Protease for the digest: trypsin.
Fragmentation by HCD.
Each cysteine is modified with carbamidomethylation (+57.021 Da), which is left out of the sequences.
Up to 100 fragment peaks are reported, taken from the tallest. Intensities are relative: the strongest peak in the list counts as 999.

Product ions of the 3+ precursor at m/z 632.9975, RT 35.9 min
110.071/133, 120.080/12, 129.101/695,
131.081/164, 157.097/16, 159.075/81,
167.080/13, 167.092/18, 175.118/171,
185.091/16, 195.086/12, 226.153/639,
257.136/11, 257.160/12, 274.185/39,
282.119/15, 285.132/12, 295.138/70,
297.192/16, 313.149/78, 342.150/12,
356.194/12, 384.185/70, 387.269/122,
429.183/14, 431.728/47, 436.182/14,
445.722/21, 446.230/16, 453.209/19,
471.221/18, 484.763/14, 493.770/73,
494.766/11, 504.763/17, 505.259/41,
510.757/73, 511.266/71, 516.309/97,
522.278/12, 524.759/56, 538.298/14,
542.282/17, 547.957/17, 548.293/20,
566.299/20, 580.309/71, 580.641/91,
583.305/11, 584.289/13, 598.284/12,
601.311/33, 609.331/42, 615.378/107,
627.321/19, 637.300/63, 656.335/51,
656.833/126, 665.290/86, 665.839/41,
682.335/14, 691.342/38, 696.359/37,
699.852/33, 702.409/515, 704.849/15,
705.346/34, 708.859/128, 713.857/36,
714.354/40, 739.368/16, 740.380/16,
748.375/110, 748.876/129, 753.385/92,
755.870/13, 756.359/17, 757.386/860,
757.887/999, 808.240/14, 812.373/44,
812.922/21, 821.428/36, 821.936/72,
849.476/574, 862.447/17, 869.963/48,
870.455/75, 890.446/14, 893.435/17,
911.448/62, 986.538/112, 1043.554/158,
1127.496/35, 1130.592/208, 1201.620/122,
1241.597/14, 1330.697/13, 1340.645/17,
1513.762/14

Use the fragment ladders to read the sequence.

Precursor m/z 632.9975 at 3+ works out to 1895.971 Da neutral mass.

y series (read from the C-terminus; start 19.018, water plus a proton):
y1 175.118: +156.100 = R
y2 274.185: +99.067 = V
y3 387.269: +113.084 = L/I
y4 516.309: +129.040 = E
y5 615.378: +99.069 = V
y6 702.409: +87.031 = S
y7 849.476: +147.067 = F
y8 986.538: +137.062 = H
y9 1043.554: +57.016 = G
y10 1130.592: +87.038 = S
y11 1201.620: +71.028 = A
y 1513.762: +312.142 = a stretch of undetermined residues
Last y ion to whole peptide (MH+): 383.22 = a stretch of undetermined residues

b ions in order from the N-terminus, measured from a proton (1.007):
b2 159.075: +158.068 = a gap, perhaps A + S, or G + T
b 696.359: +537.284 = a stretch of undetermined residues
b 911.448: +215.089 = a gap, perhaps N + T, or Q + S

From b 159.075, y 1513.762 and the neutral mass: 225.15 = a gap, perhaps K + P

Putting the steps together: <158.068><225.15><312.142>ASGHFSVELVR. This is not a full sequence. Leu and Ile weigh the same, so both are written L.

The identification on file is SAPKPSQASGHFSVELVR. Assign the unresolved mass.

- SA: calculated 158.069, observed 158.068
- PK: calculated 225.148, observed 225.15
- PSQ: calculated 312.143, observed 312.142
Total: 1895.985 Da calculated, 1895.971 Da from the precursor.

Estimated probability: 0.99
Peaks accounted for: {"y1": 175.12, "y2": 274.19, "y3": 387.27, "y4": 516.31, "y5": 615.38, "y6": 702.41, "y7": 849.48, "y8": 986.54, "y8(2+)": 493.77, "y9": 1043.55, "y9(2+)": 522.28, "y10": 1130.59, "y11": 1201.62, "y11(2+)": 601.31, "y13(2+)": 708.86, "y14": 1513.76, "y14(2+)": 757.39, "y15(2+)": 821.43, "y15(3+)": 547.96, "y16(2+)": 869.96, "y16(3+)": 580.31, "b2": 159.08, "b7": 696.36, "b10": 911.45, "b11(2+)": 524.76, "b14(2+)": 691.34, "y2-17": 257.16, "y8-18(2+)": 484.76, "y12-18(2+)": 656.34, "y12-17(2+)": 656.83, "y13-18(2+)": 699.85, "y14-18(2+)": 748.38, "y14-17(2+)": 748.88, "y15-17(2+)": 812.92, "b10-18": 893.44, "b14-18(2+)": 682.34, "a2": 131.08, "parent-17(3+)": 627.32, "internal PS-28": 157.10, "internal PS-18": 167.08, "internal GH-28": 167.09, "internal PS": 185.09, "internal GH": 195.09, "internal PK": 226.15, "internal HF-28": 257.14, "internal SGH": 282.12, "internal HF": 285.13, "internal PSQ-18": 295.14, "internal APK": 297.19, "internal PSQ": 313.15, "internal PSQA": 384.19, "internal SGHF": 429.18, "internal PKPSQA": 609.33, "imm H": 110.07, "imm F": 120.08, "y15(3+)+i": 548.29, "y16(3+)+i": 580.64, "y14(2+)+i": 757.89}